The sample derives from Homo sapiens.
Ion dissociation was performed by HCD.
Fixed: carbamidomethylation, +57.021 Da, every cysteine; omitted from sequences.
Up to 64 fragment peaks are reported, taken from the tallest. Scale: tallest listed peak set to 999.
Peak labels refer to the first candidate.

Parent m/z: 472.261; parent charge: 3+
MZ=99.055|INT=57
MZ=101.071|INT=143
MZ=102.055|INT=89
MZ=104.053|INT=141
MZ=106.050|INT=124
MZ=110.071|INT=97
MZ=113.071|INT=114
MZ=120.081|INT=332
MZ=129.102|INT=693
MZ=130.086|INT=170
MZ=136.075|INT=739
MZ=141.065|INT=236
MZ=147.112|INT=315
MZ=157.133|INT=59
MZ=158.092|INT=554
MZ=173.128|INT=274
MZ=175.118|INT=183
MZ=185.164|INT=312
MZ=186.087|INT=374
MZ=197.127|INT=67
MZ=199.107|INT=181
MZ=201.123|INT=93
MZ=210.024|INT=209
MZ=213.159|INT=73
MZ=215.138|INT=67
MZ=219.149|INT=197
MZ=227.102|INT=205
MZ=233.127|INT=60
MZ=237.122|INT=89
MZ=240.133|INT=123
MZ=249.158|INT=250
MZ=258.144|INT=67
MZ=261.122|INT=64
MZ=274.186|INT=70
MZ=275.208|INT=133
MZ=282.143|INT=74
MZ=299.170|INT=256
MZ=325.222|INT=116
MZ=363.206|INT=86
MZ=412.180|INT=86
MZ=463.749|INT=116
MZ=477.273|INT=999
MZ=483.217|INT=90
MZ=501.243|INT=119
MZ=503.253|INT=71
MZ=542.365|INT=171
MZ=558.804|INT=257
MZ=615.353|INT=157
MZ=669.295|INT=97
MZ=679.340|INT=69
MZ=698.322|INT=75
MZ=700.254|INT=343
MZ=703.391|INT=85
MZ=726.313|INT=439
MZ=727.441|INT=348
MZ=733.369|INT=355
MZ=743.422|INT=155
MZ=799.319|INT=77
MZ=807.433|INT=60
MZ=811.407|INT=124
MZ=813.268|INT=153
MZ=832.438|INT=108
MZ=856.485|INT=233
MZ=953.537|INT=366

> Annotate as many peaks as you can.
- y9^2, 477.273
- imm Y, 136.075
- y1-H2O, 129.102
- a2, 158.092
- b2, 186.087
- y9, 953.537
- y7, 727.441
- y1, 147.112
- y10^2, 558.804
- b3, 299.170
- y8, 856.485
- int(PE), 227.102
- int(PE-CO), 199.107
- y5, 542.365
- y1-NH3, 130.086
- imm Q, 101.071
- y2, 275.208
- int(PVK), 325.222
- int(PEGQA), 483.217
- imm E, 102.055
- int(PEGQ), 412.180
- b3-NH3, 282.143
- int(PV), 197.127
- int(YP), 261.122
- int(YP-CO), 233.127

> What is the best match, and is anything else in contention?
NALYPEGQAPVKK
Assignment confidence: 0.99

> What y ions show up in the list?
y1, y2, y5, y7, y8, y9 and y10.

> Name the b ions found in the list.
b2 and b3.

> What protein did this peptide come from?
Transgelin-2 (TAGLN2, P37802), residues 67 to 79.

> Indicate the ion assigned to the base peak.
The m/z 477.273 peak is y9^2, meaning the last 9 residues (PEGQAPVKK), charge 2+.